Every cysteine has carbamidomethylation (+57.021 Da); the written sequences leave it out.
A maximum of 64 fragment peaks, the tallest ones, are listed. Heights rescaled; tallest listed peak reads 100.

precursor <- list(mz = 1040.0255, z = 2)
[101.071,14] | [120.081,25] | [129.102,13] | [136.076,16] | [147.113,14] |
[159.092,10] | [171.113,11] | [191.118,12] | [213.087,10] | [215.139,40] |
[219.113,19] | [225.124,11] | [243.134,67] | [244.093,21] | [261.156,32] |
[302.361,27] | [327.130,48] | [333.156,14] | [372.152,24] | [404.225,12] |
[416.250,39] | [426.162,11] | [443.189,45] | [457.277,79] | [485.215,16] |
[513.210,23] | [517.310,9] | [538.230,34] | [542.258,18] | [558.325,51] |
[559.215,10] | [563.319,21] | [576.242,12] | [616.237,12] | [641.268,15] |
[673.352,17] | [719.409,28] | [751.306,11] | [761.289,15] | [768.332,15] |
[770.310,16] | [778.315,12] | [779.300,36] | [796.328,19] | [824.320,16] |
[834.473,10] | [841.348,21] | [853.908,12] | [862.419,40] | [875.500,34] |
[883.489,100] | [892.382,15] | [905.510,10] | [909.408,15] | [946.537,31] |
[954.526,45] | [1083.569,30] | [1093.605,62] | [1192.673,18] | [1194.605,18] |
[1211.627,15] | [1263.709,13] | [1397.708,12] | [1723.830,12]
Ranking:
- ELLPDNWQQ(deam)APLDTPVNK - 0.98
PTMs: deamidation on Q9
Monoisotopic mass: 2078.0320 Da
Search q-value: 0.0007
Source protein: Electron transfer flavoprotein-ubiquinone oxidoreductase (JBJ86_02290, A0AAN5SZP2)
Protein's organism: Legionella pneumophila
Marked peaks:
147.113: y1
261.156: y2
457.277: y4
558.325: y5
673.352: y6
883.489: y8
954.526: y9
1083.569: y10
1211.627: y11
1397.708: y12
1723.830: y15
862.419: y15^2+
243.134: b2
129.102: y1-18
1194.605: y11-17
853.908: y15-17^2+
225.124: b2-18
215.139: a2
327.130: int(PDN)
513.210: int(PDNW)
641.268: int(PDNWQ)
770.310: int(PDNWQQ(deam))
101.071: Imm-Q
159.092: Imm-W

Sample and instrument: The sample was taken from Legionella pneumophila. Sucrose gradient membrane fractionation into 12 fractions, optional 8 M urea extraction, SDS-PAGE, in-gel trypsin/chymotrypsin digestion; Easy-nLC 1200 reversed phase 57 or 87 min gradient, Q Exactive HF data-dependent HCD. Digested with trypsin. Fragmentation = HCD.